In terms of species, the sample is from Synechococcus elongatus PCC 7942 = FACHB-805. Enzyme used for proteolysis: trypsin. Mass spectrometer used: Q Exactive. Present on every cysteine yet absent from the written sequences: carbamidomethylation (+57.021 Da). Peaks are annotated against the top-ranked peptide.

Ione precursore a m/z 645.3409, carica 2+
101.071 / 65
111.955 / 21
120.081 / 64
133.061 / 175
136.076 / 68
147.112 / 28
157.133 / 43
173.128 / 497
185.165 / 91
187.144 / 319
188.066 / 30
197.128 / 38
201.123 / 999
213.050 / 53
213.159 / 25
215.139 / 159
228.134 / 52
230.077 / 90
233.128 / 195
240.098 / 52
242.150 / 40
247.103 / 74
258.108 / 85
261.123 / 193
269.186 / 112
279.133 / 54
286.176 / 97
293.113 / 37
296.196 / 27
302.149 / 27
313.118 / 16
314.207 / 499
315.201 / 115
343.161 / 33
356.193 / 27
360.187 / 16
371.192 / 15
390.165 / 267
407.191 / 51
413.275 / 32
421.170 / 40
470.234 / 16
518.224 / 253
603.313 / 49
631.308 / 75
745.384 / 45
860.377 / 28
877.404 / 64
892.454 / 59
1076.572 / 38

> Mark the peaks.
y1 +N 133.061, y2 +N 247.103, y3 +L 360.187, y7 877.404, b2 +SL 201.123, b3 +L 314.207, b4 +V 413.275, y2-NH3 230.077, y3-NH3 343.161, y4-H2O 470.234, y7-NH3 860.377, b3-H2O 296.196, a2 173.128, LV-CO internal 185.165, VP internal 197.128, LV internal 213.159, LN internal 228.134, PY-CO internal 233.128, EQ-H2O internal 240.098, QL internal 242.150, EQ internal 258.108, PY internal 261.123, YE internal 293.113, QLN internal 356.193, EQL internal 371.192, PYE internal 390.165, YEQ internal 421.170, PYEQ internal 518.224, PYEQL internal 631.308, imm. Q 101.071, imm. Y 136.076

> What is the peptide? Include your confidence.
SLLVPYEQLNN
Chance of being right: 0.99

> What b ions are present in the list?
b2, b3 and b4.

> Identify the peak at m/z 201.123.
m/z 201.123 is due to b2, that is, the first 2 residues (SL), charge 1+.

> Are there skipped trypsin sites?
Zero missed sites.